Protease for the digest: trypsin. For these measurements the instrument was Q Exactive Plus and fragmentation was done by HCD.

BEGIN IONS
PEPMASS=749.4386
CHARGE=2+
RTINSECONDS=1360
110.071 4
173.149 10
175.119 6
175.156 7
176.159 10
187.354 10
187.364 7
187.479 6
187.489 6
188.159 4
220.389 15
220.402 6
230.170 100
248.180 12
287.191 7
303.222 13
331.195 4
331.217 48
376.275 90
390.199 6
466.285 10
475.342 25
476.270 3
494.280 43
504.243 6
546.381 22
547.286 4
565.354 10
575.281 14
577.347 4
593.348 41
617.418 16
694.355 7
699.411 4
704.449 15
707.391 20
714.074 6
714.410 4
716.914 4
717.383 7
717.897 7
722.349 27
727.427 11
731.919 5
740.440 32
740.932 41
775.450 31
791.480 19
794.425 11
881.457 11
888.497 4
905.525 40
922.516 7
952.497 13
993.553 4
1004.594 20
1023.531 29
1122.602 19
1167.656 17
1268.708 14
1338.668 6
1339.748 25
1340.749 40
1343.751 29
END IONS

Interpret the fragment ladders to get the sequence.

Precursor (2+) at m/z 749.4386: neutral mass 1496.863 Da.

y ladder (C-terminus first), start = water + proton (19.018):
y1 376.275: +357.257 = K(+229.16)
y2 475.342: +99.067 = V
y3 546.381: +71.039 = A
y4 617.418: +71.037 = A
y5 704.449: +87.031 = S
y6 791.480: +87.031 = S
y7 905.525: +114.045 = N
y8 1004.594: +99.069 = V
y9 1167.656: +163.062 = Y
From the final y ion to the whole peptide (MH+): 330.21 = T with the terminal +229.16

The b series goes from the N-terminus, and its starting value is a proton (1.007):
b1 331.217: +330.210 = T with the terminal +229.16
b2 494.280: +163.063 = Y
b3 593.348: +99.068 = V
b4 707.391: +114.043 = N
b5 794.425: +87.034 = S
b6 881.457: +87.032 = S
b7 952.497: +71.040 = A
b8 1023.531: +71.034 = A
b9 1122.602: +99.071 = V
MH+ minus water minus the last b ion: 357.26 = K(+229.16)

The matching sequence is [TMT6plex]-TYVNSSAAVK[TMT6plex], which has a calculated mass of 1496.860 Da.

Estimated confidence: 99%
Annotated peaks: 230.170: intact tag, 303.222: a1, 331.217: b1, 376.275: y1, 466.285: a2, 475.342: y2, 476.270: b2-H2O, 494.280: b2, 546.381: y3, 565.354: a3, 593.348: b3, 617.418: y4, 704.449: y5, 707.391: b4, 791.480: y6, 794.425: b5, 881.457: b6, 888.497: y7-NH3, 905.525: y7, 952.497: b7, 1004.594: y8, 1023.531: b8, 1122.602: b9, 1167.656: y9